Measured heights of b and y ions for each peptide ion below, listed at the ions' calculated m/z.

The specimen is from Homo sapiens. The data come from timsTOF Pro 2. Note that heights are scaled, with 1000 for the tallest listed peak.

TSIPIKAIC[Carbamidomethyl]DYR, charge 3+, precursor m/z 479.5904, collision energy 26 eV
mz: 463.23, int: 586 y7^2+; mz: 519.77, int: 594 y8^2+; mz: 568.30, int: 1000 y9^2+; mz: 624.84, int: 469 y10^2+
mz: 640.40, int: 301 b6; mz: 668.36, int: 464 y11^2+; mz: 925.46, int: 469 y7; mz: 1038.54, int: 209 y8

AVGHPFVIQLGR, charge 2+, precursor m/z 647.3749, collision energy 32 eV
mz: 232.14, int: 609 y2; mz: 345.22, int: 395 y3; mz: 365.19, int: 1000 b4; mz: 462.25, int: 246 b5
mz: 473.28, int: 540 y4; mz: 586.37, int: 637 y5; mz: 609.31, int: 698 b6; mz: 685.44, int: 326 y6
mz: 708.38, int: 98 b7; mz: 821.47, int: 284 b8; mz: 832.50, int: 437 y7; mz: 929.56, int: 726 y8
mz: 949.53, int: 270 b9; mz: 1066.62, int: 288 y9; mz: 1119.63, int: 233 b11; mz: 1123.64, int: 493 y10

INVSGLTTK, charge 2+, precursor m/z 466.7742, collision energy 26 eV
mz: 471.26, int: 456 b5; mz: 519.31, int: 1000 y5; mz: 584.34, int: 53 b6; mz: 606.35, int: 609 y6
mz: 705.41, int: 562 y7; mz: 819.46, int: 515 y8

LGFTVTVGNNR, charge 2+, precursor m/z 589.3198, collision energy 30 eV
mz: 419.23, int: 227 b4; mz: 460.23, int: 580 y4; mz: 518.30, int: 438 b5; mz: 559.29, int: 642 y5
mz: 660.34, int: 1000 y6; mz: 759.41, int: 483 y7; mz: 860.46, int: 733 y8; mz: 1007.53, int: 290 y9

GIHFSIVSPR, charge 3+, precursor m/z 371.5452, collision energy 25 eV
mz: 308.17, int: 376 b3; mz: 359.20, int: 390 y3; mz: 455.24, int: 422 b4; mz: 458.27, int: 1000 y4
mz: 542.27, int: 333 b5; mz: 655.36, int: 170 b6; mz: 754.42, int: 206 b7

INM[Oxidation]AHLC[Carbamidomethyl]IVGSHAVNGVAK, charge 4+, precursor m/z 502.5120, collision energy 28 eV
mz: 374.24, int: 645 y4; mz: 375.17, int: 844 b3; mz: 398.23, int: 1000 y8^2+; mz: 470.25, int: 355 y10^2+
mz: 488.28, int: 963 y5; mz: 519.79, int: 593 y11^2+; mz: 587.35, int: 622 y6; mz: 658.39, int: 704 y7
mz: 710.84, int: 615 b13^2+; mz: 712.89, int: 711 y14^2+; mz: 890.45, int: 629 y17^2+; mz: 939.50, int: 474 y10
mz: 1038.57, int: 437 y11

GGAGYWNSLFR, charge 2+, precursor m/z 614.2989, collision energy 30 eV
mz: 243.11, int: 161 b4; mz: 322.19, int: 125 y2; mz: 406.17, int: 275 b5; mz: 435.27, int: 114 y3
mz: 522.30, int: 290 y4; mz: 592.25, int: 119 b6; mz: 636.35, int: 812 y5; mz: 706.29, int: 41 b7
mz: 793.33, int: 24 b8; mz: 822.43, int: 1000 y6; mz: 906.41, int: 34 b9; mz: 985.49, int: 408 y7
mz: 1042.51, int: 302 y8; mz: 1053.48, int: 17 b10; mz: 1113.55, int: 95 y9